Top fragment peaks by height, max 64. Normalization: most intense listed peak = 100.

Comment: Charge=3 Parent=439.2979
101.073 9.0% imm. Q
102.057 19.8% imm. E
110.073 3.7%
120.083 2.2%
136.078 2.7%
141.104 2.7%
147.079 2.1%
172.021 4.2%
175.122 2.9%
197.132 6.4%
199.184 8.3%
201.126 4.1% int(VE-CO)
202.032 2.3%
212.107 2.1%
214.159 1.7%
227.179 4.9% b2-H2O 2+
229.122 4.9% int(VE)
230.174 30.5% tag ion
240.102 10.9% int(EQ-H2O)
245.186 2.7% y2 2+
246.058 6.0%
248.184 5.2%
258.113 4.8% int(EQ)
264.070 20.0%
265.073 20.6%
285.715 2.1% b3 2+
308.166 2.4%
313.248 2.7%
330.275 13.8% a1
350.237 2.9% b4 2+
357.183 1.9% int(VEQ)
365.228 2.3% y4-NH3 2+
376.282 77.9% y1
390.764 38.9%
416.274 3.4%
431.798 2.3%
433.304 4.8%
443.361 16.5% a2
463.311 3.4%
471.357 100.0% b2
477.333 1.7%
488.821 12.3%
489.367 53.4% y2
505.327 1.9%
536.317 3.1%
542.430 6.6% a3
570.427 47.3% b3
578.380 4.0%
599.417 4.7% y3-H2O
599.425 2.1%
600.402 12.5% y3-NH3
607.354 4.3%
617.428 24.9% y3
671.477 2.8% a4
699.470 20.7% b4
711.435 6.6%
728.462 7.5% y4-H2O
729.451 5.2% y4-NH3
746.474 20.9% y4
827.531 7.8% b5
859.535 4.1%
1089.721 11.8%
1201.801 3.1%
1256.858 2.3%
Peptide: K(tmt)LVEQLK(tmt), possible, 45% / (tmt)-KLVEQLK(tmt), unlikely, 5%
The site of the modification is ambiguous.
Precursor neutral mass: 1314.872 Da

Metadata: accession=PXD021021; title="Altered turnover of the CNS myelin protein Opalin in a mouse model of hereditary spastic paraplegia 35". The sample originates from Mus musculus. Sample conditions: material: brain myelin; mixed conditions: wild type and FA2H knockout at 6, 13 and 17 months. Peptides were generated by digestion with trypsin. Source instrument: LTQ Orbitrap Velos. The software merged each recognised isotope cluster into one peak at charge 1.